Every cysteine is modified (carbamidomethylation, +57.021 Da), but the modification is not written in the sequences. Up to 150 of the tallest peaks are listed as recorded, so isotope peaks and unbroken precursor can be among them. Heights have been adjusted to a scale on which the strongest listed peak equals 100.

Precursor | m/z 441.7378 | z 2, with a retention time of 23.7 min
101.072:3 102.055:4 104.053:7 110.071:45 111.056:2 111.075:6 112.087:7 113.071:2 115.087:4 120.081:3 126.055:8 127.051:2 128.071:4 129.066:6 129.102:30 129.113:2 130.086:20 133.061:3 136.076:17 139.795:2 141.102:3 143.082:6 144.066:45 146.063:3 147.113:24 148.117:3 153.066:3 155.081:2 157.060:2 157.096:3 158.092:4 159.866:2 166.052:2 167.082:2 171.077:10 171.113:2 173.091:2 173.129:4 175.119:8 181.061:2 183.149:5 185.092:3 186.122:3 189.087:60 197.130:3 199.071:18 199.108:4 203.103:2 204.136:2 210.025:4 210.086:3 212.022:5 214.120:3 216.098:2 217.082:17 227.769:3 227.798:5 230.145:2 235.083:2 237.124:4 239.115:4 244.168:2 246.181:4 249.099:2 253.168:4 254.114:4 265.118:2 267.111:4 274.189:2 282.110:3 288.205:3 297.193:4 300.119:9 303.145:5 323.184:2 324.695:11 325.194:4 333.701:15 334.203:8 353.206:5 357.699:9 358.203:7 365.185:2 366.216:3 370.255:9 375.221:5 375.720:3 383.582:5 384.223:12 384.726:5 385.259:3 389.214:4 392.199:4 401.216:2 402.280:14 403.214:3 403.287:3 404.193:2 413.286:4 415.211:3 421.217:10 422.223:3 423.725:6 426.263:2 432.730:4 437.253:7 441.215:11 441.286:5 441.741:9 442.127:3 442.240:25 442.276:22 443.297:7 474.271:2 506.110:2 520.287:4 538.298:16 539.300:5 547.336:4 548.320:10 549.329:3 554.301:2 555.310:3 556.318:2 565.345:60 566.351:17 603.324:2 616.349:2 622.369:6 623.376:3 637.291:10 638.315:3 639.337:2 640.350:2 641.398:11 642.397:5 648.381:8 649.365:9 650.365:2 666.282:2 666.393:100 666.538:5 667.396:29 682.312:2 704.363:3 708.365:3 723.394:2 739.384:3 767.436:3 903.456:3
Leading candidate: DTTYRVK (prob. 99%)
Precursor error: +0.4 ppm
Share of listed intensity explained: 52%
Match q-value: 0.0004
Protein: Titin (Ttn, A2ASS6)
Assignments:
112.087 imm(R-NH3)
129.102 y1-H2O
129.113 imm(R)
130.086 y1-NH3
136.076 imm(Y)
147.113 y1
148.117 y1 13C
185.092 TT-H2O internal
189.087 a2
199.071 b2-H2O
203.103 TT internal
217.082 b2
237.124 TY-CO internal
246.181 y2
265.118 TY internal
300.119 b3-H2O
324.695 y5-H2O++
325.194 y5-H2O++ 13C
333.701 y5++
334.203 y5++ 13C
375.221 y6-H2O++
375.720 y6-H2O++ 13C
384.223 y6++
384.726 y6++ 13C
385.259 y3-NH3
402.280 y3
403.287 y3 13C
421.217 TYR internal
422.223 TYR internal 13C
432.730 p-H2O++
441.741 p++
520.287 TYRV internal
547.336 y4-H2O
548.320 y4-NH3
565.345 y4
566.351 y4 13C
637.291 b5
648.381 y5-H2O
649.365 y5-NH3
650.365 y5-NH3 13C
666.393 y5
667.396 y5 13C
767.436 y6

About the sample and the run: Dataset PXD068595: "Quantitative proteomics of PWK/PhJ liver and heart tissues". The sample was obtained from Mus musculus. Study of the PWK/PhJ mouse as a model of diet-induced steatohepatitis with cardiac dysfunction. Male and female mice housed at thermoneutral or room temperature were fed chow or Western diet, and liver and heart tissues were profiled by label-free proteomics. Experimental condition: strain: PWK/PhJ; material: heart. Peptides were generated by digestion with trypsin. Recorded with HCD fragmentation (instrument: Orbitrap Exploris 480).